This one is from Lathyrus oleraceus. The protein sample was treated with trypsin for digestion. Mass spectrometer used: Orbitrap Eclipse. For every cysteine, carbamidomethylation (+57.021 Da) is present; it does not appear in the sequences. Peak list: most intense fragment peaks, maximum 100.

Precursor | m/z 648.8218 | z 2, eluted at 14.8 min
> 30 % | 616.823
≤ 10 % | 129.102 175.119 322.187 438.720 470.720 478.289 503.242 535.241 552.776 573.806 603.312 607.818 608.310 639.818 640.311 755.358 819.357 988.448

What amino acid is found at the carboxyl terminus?
R (arginine).

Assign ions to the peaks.
616.823: parent-CH4SO 2+, 639.818: parent-H2O 2+, 640.311: parent-NH3 2+, 478.289: y3, 755.358: b7-CH4SO, 819.357: b7, 175.119: y1, 438.720: y7-CH4SO 2+, 322.187: y2, 470.720: y7 2+, 503.242: y8-CH4SO 2+, 535.241: y8 2+

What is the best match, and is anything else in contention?
KVEM(ox)EADRFR
Estimated probability: 0.99

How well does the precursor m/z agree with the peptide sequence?
The calculated value is m/z 648.8219, and the resulting error is -0.1 ppm.

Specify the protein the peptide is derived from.
ATP synthase subunit b, chloroplastic (atpF, P08214, Pisum sativum), residues 76 to 85; number of other genes with the same peptide: 1.

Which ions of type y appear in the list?
y1, y2, y3, y7 and y8.